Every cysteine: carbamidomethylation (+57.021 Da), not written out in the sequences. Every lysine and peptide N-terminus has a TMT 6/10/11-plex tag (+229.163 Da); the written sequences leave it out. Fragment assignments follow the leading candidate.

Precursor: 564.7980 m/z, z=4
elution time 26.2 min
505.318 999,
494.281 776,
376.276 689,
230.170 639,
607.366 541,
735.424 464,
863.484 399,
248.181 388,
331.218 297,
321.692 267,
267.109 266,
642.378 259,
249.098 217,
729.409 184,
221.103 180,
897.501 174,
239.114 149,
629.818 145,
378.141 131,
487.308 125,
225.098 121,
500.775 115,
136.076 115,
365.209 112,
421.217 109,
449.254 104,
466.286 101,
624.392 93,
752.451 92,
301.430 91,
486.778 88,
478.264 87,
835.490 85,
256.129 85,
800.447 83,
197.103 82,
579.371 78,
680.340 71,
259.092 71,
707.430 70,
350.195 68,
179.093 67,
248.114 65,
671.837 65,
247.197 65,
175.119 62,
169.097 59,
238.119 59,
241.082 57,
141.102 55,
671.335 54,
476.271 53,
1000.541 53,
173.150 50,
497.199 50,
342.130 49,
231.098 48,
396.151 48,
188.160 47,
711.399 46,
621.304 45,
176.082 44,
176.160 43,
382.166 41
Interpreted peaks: {"y1 +K": 376.276, "y2 +E": 505.318, "y3 +H": 642.378, "y3++": 321.692, "y4 +S": 729.409, "y4++": 365.209, "y5 +A": 800.447, "y6 +P": 897.501, "y6++": 449.254, "b1 +T": 331.218, "b2 +Y": 494.281, "b3 +L": 607.366, "b4 +Q": 735.424, "b5 +Q": 863.484, "b6 +H": 1000.541, "b6++": 500.775, "b8++ +EE": 629.818, "b9++ +T": 680.340, "y2-H2O": 487.308, "y4-H2O": 711.399, "b2-H2O": 476.271, "b8-NH3++": 621.304, "b9-H2O++": 671.335, "a2": 466.286, "a3": 579.371, "a4": 707.430, "a5": 835.490, "int PA-CO": 141.102, "int PA": 169.097, "int SH-CO": 197.103, "int SH": 225.098, "int ET": 231.098, "int PAS-H2O": 238.119, "int HE-CO": 239.114, "int EE-H2O": 241.082, "int HE-H2O": 249.098, "int PAS": 256.129, "int EE": 259.092, "int HE": 267.109, "int HEE-H2O": 378.141, "int HEE": 396.151, "int HEET": 497.199, "Y immonium": 136.076, "tag ion": 230.170, "b9-H2O++ M+1": 671.837}
Possible sequences:
1. TYLQQHEETPASHEK, 99%
Modifications: only the fixed ones; Formula: C93[13C]8H156N24[15N]2O32; Theoretical neutral mass: 2255.1588 Da; Share of listed intensity explained: 83%; Organism: Mus musculus; Precursor neutral mass: 2255.163 Da; Order not shown by the fragments: none

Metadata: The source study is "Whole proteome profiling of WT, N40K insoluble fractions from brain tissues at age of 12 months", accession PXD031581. The material is from Mus musculus. Conditions of this sample: run type: fraction series; material: hippocampus; time: 12 months of age; extract: RIPA-insoluble fraction (8 M urea, 2% SDS); tmt mix: wild type and N40K transgenic; fraction: 36. Proteins were subjected to digestion with trypsin. Setup: Q Exactive HF, HCD.